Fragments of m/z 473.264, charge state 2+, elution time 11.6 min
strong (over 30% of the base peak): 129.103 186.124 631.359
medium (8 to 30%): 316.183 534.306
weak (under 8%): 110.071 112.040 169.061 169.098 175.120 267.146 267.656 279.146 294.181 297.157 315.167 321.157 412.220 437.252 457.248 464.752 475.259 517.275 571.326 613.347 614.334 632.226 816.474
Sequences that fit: {"(ac)-SGKPPVYR": "99%"}
Mods: acetylation on the N-terminus | Molecular formula: C43H68N12O12 | Theoretical neutral mass: 944.5080 Da | Explained intensity: 70% | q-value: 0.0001 | Protein: Small ribosomal subunit protein mS37 (MRP10, O75012) | Protein positions: 2-9 | Protein's organism: Saccharomyces cerevisiae
Ion assignments:
mz,ion
169.061,b2-18
175.120,y1
186.124,internal GK
267.656,y4^2
294.181,internal PPV
297.157,b3-18
315.167,b3
316.183,y5^2
321.157,y2-17
412.220,b4
437.252,y3
457.248,internal PPVY
464.752,prec-17^2
517.275,y4-17
534.306,y4
614.334,y5-17
631.359,y5
816.474,y7

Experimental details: The sample was taken from Saccharomyces cerevisiae. Experimental condition: material: mitochondria; genotype: wild type; method: Orbitrap Exploris 480, DDA positive mode. The sample was digested using trypsin. Fragmentation = HCD.